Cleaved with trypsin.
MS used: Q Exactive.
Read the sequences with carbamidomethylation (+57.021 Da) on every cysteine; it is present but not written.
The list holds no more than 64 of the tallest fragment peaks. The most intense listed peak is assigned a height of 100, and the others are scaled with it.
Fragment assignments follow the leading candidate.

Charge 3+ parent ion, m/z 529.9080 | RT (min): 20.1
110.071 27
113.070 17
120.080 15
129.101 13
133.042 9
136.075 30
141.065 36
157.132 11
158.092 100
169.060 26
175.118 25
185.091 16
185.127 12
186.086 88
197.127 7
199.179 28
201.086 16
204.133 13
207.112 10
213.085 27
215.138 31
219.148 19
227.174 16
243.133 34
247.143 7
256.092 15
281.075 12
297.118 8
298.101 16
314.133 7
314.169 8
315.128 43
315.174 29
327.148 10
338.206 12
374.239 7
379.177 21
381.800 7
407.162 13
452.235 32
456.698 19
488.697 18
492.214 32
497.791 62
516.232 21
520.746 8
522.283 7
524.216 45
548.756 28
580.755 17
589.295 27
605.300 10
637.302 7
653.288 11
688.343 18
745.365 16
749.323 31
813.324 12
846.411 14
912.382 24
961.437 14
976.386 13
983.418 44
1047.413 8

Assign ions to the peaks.
ion	m/z
y_1	175.118
y_3	379.177
y_4	516.232
y_5	653.288
y_5^2+	327.148
y_6	813.324
y_6^2+	407.162
y_7	976.386
y_7^2+	488.697
y_8	1047.413
y_8^2+	524.216
y_9^2+	580.755
y_10^2+	637.302
b_2	186.086
b_3	315.128
y_3-64	315.174
y_4-64	452.235
y_5-64	589.295
y_6-64	749.323
y_7-64	912.382
y_7-64^2+	456.698
y_8-64	983.418
y_8-64^2+	492.214
y_9-64^2+	548.756
y_10-64^2+	605.300
b_2-17	169.060
b_3-18	297.118
b_3-17	298.101
a_2	158.092
internal-IA-28	157.132
internal-IA	185.127
internal-II-28	199.179
internal-AE	201.086
internal-EI-28	215.138
internal-II	227.174
internal-EI	243.133
internal-AEI	314.169
H immonium	110.071
C(cam) immonium	133.042
Y immonium	136.075

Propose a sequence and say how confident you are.
NAEIIAYCHHGM(ox)R
Match probability: 0.99
Other contenders: none